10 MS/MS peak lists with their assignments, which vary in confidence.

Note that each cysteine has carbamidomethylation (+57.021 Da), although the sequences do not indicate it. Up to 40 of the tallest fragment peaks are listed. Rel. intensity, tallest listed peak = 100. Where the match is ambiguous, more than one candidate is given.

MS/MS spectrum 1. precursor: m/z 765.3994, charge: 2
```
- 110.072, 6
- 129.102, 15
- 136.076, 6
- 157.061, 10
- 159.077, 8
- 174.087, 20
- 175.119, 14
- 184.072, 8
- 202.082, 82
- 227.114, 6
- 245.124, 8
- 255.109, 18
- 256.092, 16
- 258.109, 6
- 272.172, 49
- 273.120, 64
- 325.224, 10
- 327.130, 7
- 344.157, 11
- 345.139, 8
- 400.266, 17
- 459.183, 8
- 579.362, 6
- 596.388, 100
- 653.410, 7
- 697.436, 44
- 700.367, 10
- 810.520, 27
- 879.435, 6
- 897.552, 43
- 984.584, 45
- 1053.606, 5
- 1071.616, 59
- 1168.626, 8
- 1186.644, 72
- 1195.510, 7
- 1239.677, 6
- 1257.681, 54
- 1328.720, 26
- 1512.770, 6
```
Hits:
1. NSAADSSSLTPVKPR [0.99]
Interpreted peaks: 159.077: SA internal; 174.087: a2; 175.119: y1; 184.072: b2-H2O; 202.082: b2; 245.124: a3; 255.109: b3-H2O; 256.092: b3-NH3; 258.109: AAD internal; 272.172: y2; 273.120: b3; 325.224: PVK internal; 327.130: b4-NH3; 344.157: b4; 345.139: SAAD internal; 400.266: y3; 459.183: b5; 579.362: y5-NH3; 596.388: y5; 697.436: y6; 810.520: y7; 897.552: y8; 984.584: y9; 1053.606: y10-H2O; 1071.616: y10; 1168.626: y11-H2O; 1186.644: y11; 1239.677: y12-H2O; 1257.681: y12; 1328.720: y13

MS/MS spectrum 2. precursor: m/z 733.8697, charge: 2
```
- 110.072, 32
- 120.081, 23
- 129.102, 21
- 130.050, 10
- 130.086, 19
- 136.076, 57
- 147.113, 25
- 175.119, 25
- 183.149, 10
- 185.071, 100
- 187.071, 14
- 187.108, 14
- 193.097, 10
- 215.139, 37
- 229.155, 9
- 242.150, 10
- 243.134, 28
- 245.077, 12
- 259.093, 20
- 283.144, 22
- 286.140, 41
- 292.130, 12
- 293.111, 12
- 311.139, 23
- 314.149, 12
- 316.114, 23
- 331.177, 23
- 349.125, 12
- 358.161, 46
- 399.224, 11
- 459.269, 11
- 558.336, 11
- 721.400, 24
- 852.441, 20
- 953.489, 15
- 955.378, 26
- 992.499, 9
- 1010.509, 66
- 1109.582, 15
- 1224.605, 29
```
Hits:
1. IEDVGTMYVNLGR [0.99]
Interpreted peaks: 136.076: imm. Y; 175.119: y1; 215.139: a2; 243.134: b2; 245.077: ED internal; 358.161: b3; 459.269: y4; 558.336: y5; 721.400: y6; 852.441: y7; 953.489: y8; 992.499: y9-H2O; 1010.509: y9; 1109.582: y10; 1224.605: y11

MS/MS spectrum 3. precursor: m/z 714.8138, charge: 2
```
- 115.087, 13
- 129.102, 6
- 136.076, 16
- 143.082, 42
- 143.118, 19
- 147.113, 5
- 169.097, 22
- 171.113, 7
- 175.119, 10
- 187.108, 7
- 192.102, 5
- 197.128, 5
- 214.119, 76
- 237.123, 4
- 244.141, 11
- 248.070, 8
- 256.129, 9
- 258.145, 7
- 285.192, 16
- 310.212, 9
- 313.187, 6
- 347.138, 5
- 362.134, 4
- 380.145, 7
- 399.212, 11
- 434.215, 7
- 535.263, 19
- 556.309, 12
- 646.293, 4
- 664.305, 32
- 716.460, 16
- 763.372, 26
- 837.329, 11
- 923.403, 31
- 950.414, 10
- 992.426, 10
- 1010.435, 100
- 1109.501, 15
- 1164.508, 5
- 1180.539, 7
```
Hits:
1. YTDVLCYDHSR [0.90]
Interpreted peaks: 136.076: imm. Y; 175.119: y1; 237.123: a2; 244.141: y2-H2O; 362.134: b3-H2O; 380.145: b3; 399.212: y3; 837.329: y6; 950.414: y7; 1164.508: y9

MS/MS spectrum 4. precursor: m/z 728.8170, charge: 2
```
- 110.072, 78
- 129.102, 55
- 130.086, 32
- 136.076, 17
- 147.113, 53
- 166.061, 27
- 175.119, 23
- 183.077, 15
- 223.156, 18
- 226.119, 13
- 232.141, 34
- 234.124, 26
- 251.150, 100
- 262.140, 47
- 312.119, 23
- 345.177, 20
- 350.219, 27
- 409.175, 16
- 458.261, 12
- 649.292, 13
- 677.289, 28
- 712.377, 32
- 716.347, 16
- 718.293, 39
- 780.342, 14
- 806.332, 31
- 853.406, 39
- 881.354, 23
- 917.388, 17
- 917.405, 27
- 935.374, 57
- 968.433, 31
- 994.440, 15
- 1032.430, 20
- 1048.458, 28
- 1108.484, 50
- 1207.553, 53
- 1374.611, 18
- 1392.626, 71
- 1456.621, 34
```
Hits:
1. [-17.0265]-QAELDHEELM[+15.9949]DK [0.55]
2. [-17.0265]-QAEIDHEELM[+15.9949]DK [0.40]
Interpreted peaks (best match): 110.072: imm. H; 129.102: y1-H2O; 130.086: y1-NH3; 147.113: y1; 183.077: b2; 262.140: y2; 312.119: b3; 345.177: y3-CH4SO; 409.175: y3; 458.261: y4-CH4SO; 649.292: a6; 677.289: b6; 716.347: y6-CH4SO; 780.342: y6; 806.332: b7; 853.406: y7-CH4SO; 917.405: y7; 935.374: b8; 968.433: y8-CH4SO; 1032.430: y8; 1048.458: b9; 1456.621: p

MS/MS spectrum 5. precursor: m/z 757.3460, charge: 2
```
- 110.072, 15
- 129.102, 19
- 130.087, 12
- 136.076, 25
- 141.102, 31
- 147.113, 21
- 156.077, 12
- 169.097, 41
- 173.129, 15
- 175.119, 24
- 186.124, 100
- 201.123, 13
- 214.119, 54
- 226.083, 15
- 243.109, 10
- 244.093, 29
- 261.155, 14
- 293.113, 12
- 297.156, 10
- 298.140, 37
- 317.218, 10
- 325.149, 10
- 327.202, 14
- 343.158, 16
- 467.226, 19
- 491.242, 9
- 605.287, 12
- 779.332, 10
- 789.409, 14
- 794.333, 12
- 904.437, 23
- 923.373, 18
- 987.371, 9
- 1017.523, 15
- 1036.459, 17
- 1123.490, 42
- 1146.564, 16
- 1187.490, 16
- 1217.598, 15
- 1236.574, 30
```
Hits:
1. NVLSLEM[+15.9949]EDYER [0.90]
Interpreted peaks: 136.076: imm. Y; 175.119: y1; 186.124: a2; 214.119: b2; 327.202: b3; 467.226: y3; 794.333: y6-CH4SO; 923.373: y7-CH4SO; 987.371: y7; 1036.459: y8-CH4SO; 1123.490: y9-CH4SO; 1187.490: y9; 1236.574: y10-CH4SO

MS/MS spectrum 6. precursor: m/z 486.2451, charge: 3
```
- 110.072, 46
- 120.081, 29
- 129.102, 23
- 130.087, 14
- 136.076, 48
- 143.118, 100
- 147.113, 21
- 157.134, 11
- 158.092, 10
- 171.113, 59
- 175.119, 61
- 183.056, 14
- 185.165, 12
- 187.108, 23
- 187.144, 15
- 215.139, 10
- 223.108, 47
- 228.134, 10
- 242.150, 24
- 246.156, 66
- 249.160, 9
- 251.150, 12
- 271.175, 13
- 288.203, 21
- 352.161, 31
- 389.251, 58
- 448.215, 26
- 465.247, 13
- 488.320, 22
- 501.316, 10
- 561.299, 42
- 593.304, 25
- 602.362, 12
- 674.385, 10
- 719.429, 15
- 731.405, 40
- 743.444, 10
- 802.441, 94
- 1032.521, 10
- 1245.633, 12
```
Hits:
1. DVHLQM[+15.9949]DNVTIR [0.99]
Interpreted peaks: 110.072: imm. H; 158.092: y1-NH3; 175.119: y1; 187.108: a2; 271.175: y2-NH3; 288.203: y2; 352.161: b3; 389.251: y3; 465.247: b4; 488.320: y4; 593.304: b5; 602.362: y5

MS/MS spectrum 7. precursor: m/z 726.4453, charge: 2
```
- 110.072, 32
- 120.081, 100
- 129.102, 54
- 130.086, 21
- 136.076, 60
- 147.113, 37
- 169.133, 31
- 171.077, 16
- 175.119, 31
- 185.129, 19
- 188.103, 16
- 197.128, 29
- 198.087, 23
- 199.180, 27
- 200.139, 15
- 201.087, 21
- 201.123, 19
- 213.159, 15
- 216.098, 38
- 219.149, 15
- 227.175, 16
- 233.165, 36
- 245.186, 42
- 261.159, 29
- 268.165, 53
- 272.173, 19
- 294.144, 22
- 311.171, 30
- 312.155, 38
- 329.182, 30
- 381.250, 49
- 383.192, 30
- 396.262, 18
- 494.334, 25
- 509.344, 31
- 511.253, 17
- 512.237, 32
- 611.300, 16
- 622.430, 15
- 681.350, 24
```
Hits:
1. QSLAEVAKPVALLI [0.60]
Interpreted peaks: 188.103: a2; 198.087: b2-H2O; 216.098: b2; 227.175: y2-H2O; 245.186: y2; 268.165: PVA internal; 311.171: b3-H2O; 312.155: b3-NH3; 329.182: b3; 381.250: PVAL internal; 383.192: b4-NH3; 396.262: VAKP internal; 494.334: PVALL internal; 511.253: b5-H2O; 512.237: b5-NH3; 611.300: b6-NH3; 681.350: b7-H2O

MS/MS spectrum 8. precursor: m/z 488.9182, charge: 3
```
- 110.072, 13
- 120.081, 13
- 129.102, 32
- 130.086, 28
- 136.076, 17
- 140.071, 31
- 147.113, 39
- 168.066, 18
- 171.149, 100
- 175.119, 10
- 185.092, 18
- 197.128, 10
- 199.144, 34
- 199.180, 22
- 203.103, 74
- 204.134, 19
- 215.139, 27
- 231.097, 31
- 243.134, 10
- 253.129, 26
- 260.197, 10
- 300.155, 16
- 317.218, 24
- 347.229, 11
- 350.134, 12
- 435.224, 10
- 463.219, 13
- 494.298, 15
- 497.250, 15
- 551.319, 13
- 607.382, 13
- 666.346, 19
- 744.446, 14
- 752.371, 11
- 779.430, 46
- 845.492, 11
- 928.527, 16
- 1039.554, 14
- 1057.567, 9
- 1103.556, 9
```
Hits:
1. TELEM[+15.9949]THLFSLK [0.99]
Interpreted peaks: 110.072: imm. H; 120.081: imm. F; 129.102: y1-H2O; 130.086: y1-NH3; 147.113: y1; 203.103: a2; 231.097: b2; 260.197: y2; 347.229: y3; 494.298: y4; 607.382: y5; 744.446: y6; 845.492: y7; 928.527: y8-CH4SO; 1057.567: y9-CH4SO; 1103.556: y9-H2O

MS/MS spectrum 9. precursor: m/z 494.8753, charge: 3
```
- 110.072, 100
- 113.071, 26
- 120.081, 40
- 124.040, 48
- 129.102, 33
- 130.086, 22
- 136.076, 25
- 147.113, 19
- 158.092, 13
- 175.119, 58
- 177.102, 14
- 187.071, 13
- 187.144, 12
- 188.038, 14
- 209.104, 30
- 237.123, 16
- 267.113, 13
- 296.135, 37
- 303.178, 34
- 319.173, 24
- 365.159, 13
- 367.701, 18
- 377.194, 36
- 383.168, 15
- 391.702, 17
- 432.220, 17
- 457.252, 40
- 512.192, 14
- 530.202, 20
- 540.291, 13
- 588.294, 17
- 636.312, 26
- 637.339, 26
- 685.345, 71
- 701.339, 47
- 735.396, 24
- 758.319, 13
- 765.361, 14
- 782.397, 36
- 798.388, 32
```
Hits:
1. AHSSM[+15.9949]MGEGFEQR [0.95]
Interpreted peaks: 110.072: imm. H; 120.081: imm. F; 158.092: y1-NH3; 175.119: y1; 209.104: b2; 296.135: b3; 303.178: y2; 365.159: b4-H2O; 383.168: b4; 432.220: y3; 512.192: b5-H2O; 530.202: b5; 636.312: y5; 765.361: y6

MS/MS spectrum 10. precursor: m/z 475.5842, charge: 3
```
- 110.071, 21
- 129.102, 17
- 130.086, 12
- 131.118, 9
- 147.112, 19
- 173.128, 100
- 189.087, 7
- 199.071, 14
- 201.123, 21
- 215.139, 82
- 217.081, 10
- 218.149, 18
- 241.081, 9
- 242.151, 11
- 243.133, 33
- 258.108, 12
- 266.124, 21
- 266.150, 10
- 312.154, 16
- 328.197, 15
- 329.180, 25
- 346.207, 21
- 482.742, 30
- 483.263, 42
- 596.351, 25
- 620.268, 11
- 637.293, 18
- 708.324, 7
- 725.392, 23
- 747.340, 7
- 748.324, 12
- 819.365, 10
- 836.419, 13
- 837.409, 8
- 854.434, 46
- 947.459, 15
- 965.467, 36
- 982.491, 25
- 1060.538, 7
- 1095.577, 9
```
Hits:
1. IESLQEELHQAK [0.99]
Interpreted peaks: 110.071: imm. H; 129.102: y1-H2O; 130.086: y1-NH3; 147.112: y1; 189.087: ES-CO internal; 199.071: ES-H2O internal; 201.123: y2-NH3; 215.139: a2; 217.081: ES internal; 218.149: y2; 242.151: LQ internal; 243.133: b2; 258.108: QE internal; 266.124: HQ internal; 312.154: b3-H2O; 328.197: y3-H2O; 329.180: y3-NH3; 346.207: y3; 482.742: y8-H2O++; 483.263: y4; 596.351: y5; 725.392: y6; 836.419: y7-H2O; 837.409: y7-NH3; 854.434: y7; 965.467: y8-NH3; 982.491: y8; 1095.577: y9

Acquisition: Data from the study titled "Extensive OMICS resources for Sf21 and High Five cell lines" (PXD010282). The study's record names Spodoptera frugiperda and Trichoplusia ni. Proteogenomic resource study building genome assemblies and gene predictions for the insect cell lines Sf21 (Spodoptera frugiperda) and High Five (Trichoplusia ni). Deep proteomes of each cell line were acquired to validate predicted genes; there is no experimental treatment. Proteins were cut into peptides with trypsin. Fragment peaks have been charge-reduced to 1+ wherever their charge could be determined.